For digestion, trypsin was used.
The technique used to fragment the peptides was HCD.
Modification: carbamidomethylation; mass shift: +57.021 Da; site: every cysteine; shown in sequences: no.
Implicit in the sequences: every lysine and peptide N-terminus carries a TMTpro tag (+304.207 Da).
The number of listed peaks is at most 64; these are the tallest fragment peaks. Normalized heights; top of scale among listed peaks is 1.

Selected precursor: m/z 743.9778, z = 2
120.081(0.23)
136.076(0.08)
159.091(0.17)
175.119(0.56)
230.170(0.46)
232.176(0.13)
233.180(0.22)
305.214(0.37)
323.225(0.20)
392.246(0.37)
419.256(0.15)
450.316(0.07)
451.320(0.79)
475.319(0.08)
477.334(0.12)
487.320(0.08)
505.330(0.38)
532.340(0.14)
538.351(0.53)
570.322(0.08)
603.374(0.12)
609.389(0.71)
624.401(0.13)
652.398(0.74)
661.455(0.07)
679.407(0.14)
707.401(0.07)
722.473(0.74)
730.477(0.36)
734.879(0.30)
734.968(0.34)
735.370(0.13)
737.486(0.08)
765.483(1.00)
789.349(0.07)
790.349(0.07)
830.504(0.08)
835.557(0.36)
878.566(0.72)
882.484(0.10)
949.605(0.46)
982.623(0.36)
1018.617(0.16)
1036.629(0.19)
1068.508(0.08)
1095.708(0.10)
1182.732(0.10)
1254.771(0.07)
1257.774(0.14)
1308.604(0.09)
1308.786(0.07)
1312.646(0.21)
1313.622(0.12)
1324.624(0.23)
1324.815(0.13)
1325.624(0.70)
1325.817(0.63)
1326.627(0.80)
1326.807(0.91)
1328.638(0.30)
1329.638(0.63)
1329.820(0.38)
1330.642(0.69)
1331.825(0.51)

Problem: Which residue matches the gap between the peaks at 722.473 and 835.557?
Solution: The gap equals 113.084 and corresponds to leucine or isoleucine (L/I), which has a residue mass of 113.084.

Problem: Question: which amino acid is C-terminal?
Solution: Lysine, i.e. K.

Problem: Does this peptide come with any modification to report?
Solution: No.

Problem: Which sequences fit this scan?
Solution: SLFIIASK
Confidence in the match: 0.99

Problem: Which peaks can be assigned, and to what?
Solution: 765.483 = b4; 451.320 = y1; 722.473 = y4; 652.398 = b3; 878.566 = b5; 609.389 = y3; 538.351 = y2; 949.605 = b6; 505.330 = b2; 305.214 = intact tag; 392.246 = b1; 835.557 = y5; 982.623 = y6; 734.968 = parent-18^2+; 120.081 = imm. F; 1036.629 = b7; 1018.617 = b7-18; 624.401 = a3; 477.334 = a2; 1095.708 = y7; 487.320 = b2-18; 737.486 = a4